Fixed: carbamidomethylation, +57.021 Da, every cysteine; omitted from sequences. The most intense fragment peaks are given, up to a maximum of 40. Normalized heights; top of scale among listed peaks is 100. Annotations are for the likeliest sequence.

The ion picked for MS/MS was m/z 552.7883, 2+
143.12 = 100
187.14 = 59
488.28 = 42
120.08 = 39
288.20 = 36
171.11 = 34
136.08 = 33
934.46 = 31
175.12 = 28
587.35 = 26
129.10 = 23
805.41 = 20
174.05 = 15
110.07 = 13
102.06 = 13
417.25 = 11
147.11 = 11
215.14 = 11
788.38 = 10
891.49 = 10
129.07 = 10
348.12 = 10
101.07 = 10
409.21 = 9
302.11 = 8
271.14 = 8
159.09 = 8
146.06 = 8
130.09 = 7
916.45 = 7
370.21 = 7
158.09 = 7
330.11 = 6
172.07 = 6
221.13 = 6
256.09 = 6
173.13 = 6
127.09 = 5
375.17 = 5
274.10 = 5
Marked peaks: {"y1+ +R": 175.12, "y2+ +I": 288.20, "y3+ +E": 417.25, "y4+ +A": 488.28, "y5+ +V": 587.35, "y6+ +W(+31.99)": 805.41, "y7+ +E": 934.46, "b2+ +GL": 171.11, "y1-NH3+": 158.09, "y7-H2O+": 916.45, "a2+": 143.12, "internal EW(+31.99)-H2O": 330.11, "internal EW(+31.99)": 348.12, "immonium E": 102.06, "immonium W": 159.09}
Top hit: GLEW(+31.99)VAEIR [0.90]
Modifications: dioxidation on W4 | Elemental formula: C49H77N13O16 | Monoisotopic mass: 1103.5611 Da | Bonds covered: 7 of 8 | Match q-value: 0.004 | Order taken from the database: G1-L2

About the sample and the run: Cleavage enzyme: trypsin. Spectra were recorded on Q Exactive HF using HCD fragmentation.